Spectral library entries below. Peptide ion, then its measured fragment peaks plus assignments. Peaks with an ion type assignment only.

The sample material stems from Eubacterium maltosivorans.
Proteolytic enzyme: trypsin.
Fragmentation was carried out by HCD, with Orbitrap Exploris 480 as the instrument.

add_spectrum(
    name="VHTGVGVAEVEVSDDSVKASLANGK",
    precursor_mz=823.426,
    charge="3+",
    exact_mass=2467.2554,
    ms2={110.071: (23, "immonium H"), 129.102: (24, "y1-H2O"), 209.139: (23, "a2"), 237.134: (100, "b2"), 338.180: (34, "b3"), 475.258: (18, "b10²⁺"), 494.272: (29, "b5"), 589.334: (19, "y6"), 660.375: (19, "y7"), 721.395: (17, "b8"), 788.464: (33, "y8"), 817.433: (62, "precursor-H2O³⁺"), 817.749: (64, "precursor-NH3³⁺"), 840.906: (54, "b17²⁺"), 850.442: (20, "b9"), 959.477: (27, "y19²⁺"), 988.000: (23, "y20²⁺"), 1066.055: (18, "y22²⁺"), 1089.598: (20, "y11"), 1107.563: (17, "y23-H2O²⁺"), 1116.589: (52, "y23²⁺"), 1291.651: (45, "y13"), 1390.703: (24, "y14"), 1519.759: (24, "y15")}
)
Estimated probability: 99%

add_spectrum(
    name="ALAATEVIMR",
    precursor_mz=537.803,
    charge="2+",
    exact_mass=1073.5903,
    ms2={115.087: (2, "internal-AA-CO"), 143.082: (3, "internal-AA"), 157.133: (75, "a2"), 175.119: (8, "y1"), 185.128: (55, "b2"), 256.165: (22, "b3"), 306.158: (4, "y2"), 374.705: (4, "y6²⁺"), 401.217: (3, "y7-H2O²⁺"), 419.241: (8, "y3"), 436.733: (5, "y8-H2O²⁺"), 518.311: (20, "y4"), 647.353: (22, "y5"), 748.400: (44, "y6"), 801.424: (3, "y7-H2O"), 819.438: (47, "y7"), 872.462: (8, "y8-H2O"), 890.476: (100, "y8")}
)
Estimated probability: 99%